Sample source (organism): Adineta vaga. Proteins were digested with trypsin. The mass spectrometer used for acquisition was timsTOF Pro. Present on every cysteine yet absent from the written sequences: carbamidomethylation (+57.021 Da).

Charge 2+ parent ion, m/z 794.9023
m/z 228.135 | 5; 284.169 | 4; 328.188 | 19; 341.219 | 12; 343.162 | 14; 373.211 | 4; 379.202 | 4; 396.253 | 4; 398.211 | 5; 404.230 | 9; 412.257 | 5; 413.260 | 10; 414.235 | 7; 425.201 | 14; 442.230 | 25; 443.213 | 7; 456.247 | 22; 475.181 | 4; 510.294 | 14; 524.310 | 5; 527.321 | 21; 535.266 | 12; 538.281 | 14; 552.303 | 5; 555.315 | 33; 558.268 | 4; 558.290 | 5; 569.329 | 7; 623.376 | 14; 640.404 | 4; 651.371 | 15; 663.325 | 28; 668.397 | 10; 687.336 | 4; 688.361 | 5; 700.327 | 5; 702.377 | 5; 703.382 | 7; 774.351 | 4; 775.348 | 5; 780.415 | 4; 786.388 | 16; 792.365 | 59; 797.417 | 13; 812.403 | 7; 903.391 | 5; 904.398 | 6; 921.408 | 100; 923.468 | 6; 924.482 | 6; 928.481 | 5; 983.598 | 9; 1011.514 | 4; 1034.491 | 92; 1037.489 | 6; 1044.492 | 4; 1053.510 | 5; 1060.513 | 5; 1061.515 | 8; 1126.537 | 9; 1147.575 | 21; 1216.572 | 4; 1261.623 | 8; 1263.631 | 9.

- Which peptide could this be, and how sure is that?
  VDLNLLEEQMTQR, 0.99

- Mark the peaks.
  228.135 → int. LN
328.188 → b(3)
341.219 → int. LNL
343.162 → int. DLN
404.230 → y(3)
414.235 → a(4)
425.201 → b(4)-NH3
442.230 → b(4)
456.247 → int. DLNL
527.321 → a(5)
535.266 → y(4)
538.281 → b(5)-NH3
555.315 → b(5)
640.404 → a(6)
651.371 → b(6)-NH3
663.325 → y(5)
668.397 → b(6)
774.351 → y(6)-H2O
775.348 → y(6)-NH3
780.415 → b(7)-NH3
786.388 → p-NH3 2+
792.365 → y(6)
903.391 → y(7)-H2O
904.398 → y(7)-H2O isotope
921.408 → y(7)
1034.491 → y(8)
1147.575 → y(9)
1261.623 → y(10)

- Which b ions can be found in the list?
  b3, b4, b5 and b6.

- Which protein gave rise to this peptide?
  Uncharacterized protein (EDS130_LOCUS933, A0A813MUX0, Adineta ricciae), residues 653 to 665; it is shared, with other genes numbering 3.

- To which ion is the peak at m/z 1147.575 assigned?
  Peak m/z 1147.575 -> y(9): the last 9 residues (LLEEQMTQR), charge 1+.